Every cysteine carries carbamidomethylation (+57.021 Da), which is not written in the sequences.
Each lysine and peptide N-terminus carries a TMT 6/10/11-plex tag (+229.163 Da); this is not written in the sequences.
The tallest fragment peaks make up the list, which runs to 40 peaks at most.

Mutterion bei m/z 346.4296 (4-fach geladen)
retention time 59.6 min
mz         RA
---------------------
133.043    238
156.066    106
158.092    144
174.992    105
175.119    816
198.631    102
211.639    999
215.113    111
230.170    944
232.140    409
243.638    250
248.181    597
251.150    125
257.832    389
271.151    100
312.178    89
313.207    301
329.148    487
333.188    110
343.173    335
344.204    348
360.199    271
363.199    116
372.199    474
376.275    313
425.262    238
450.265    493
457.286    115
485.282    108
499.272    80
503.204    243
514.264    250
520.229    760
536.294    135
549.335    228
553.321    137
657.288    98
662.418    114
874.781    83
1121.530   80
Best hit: M(ox)HVLHCQGR
Est. probability: 99%
Modified residues: oxidation on M1; Elemental formula: C54[13C]4H96N19[15N]O15S2; Error: -1.2 ppm; Intensity explained: 52%; Backbone bonds with an ion: 6 of 8; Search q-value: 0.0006; Species: Homo sapiens; Measured neutral mass: 1381.689 Da; Residues the ladder does not order: M1-H2, V3-L4
Fragment matches:
mz,ion
133.04,immonium C(cam)
158.09,y1-17
175.12,y1
215.11,y2-17
230.17,cleaved tag
232.14,y2
329.15,y5^2
343.17,y3-17
360.20,y3
450.27,b2-64
503.20,y4-17
514.26,b2
520.23,y4
549.34,b3-64
657.29,y5
662.42,b4-64

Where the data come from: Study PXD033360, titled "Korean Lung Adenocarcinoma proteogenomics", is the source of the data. The origin of the sample is Homo sapiens. Sample conditions: material: lung tissue; clinical group: never-smoker lung adenocarcinoma without EGFR or ALK alteration; extract: tryptic peptides, high-pH reversed-phase fraction, global proteome; fraction: 10. The sample was digested using trypsin. Note that the data were acquired on Q Exactive with HCD fragmentation.